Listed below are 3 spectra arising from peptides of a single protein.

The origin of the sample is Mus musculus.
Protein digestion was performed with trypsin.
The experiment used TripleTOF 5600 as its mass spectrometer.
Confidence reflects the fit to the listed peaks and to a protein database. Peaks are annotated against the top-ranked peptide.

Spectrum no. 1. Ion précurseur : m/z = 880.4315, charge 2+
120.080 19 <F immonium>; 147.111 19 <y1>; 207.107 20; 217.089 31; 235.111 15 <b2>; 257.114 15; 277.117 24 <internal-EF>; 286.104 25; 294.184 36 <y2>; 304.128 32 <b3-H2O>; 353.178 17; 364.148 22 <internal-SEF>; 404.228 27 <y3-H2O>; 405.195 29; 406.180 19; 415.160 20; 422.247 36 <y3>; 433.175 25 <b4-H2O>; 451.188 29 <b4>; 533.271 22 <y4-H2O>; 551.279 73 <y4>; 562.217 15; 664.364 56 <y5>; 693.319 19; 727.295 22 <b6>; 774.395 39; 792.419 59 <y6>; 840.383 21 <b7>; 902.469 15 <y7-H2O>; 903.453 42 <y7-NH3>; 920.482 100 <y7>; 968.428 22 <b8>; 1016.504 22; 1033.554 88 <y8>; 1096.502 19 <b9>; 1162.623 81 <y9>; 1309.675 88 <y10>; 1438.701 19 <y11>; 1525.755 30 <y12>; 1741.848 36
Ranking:
  FSSEFELQQLEQFK, 99%

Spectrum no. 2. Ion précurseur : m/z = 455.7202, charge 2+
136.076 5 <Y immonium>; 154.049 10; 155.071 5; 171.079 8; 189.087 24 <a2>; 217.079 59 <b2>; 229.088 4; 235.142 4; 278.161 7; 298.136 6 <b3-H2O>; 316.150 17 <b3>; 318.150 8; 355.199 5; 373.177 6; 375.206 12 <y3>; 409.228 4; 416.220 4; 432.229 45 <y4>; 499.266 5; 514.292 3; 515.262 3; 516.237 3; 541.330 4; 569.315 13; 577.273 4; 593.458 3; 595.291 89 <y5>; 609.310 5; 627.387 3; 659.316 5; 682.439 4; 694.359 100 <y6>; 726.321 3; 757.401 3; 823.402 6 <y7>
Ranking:
  SEVYGPMK, 99%

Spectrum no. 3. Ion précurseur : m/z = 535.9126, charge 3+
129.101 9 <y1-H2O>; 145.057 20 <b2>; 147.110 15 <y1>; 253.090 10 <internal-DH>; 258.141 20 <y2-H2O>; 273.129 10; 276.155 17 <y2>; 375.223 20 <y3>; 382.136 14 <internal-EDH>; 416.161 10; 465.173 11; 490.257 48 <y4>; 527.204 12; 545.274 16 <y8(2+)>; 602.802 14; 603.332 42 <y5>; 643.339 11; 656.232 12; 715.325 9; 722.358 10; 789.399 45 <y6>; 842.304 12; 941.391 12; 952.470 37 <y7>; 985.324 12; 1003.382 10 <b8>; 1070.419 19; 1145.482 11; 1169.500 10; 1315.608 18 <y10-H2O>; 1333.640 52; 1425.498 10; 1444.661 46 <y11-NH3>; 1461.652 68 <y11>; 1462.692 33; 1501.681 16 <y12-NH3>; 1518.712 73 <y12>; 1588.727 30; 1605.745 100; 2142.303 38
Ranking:
  SGQEDHYWLDVEK, 99%

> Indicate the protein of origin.
Aminopeptidase N (Anpep, P97449).

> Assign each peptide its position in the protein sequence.
SGQEDHYWLDVEK (593-605), SEVYGPMK (711-718), FSSEFELQQLEQFK (908-921).

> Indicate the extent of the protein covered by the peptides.
The coverage comes to 35 of 966 residues, or 4%.